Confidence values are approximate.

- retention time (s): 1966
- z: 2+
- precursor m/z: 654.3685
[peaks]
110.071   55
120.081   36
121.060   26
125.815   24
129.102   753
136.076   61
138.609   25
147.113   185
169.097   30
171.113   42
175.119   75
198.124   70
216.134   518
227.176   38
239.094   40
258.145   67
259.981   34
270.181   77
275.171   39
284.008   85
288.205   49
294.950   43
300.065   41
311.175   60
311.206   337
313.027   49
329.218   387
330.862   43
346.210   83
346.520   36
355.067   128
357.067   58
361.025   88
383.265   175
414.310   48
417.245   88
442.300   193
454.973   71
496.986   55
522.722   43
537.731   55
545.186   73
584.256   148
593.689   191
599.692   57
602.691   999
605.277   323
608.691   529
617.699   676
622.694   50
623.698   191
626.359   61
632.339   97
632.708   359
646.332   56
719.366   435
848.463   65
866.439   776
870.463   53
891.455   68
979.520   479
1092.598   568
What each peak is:
147.113	y1 +K
275.171	y2 +Q
346.210	y3 +A
417.245	y4 +A
632.339	y6 +NT
719.366	y7 +S
866.439	y8 +F
979.520	y9 +L
1092.598	y10 +L
216.134	b2 +SK
329.218	b3 +L
442.300	b4 +L
129.102	y1-18
258.145	y2-17
198.124	b2-18
311.206	b3-18
414.310	a4
227.176	int LL
120.081	F immonium
Top hit: SKLLFSNTAAQK
Confidence: very strong
Formula: C58H98N16O18 | Monoisotopic mass: 1306.7245 Da | Precursor error: -1.6 ppm | Intensity explained: 49% | Backbone bonds with an ion: 9 of 11 | Species: Homo sapiens | Observed mass: 1306.722 Da | Order not shown by the fragments: S1-K2, N7-T8

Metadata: The origin of the sample is Homo sapiens. Digestion of the proteins employed trypsin. The method of fragmentation was HCD.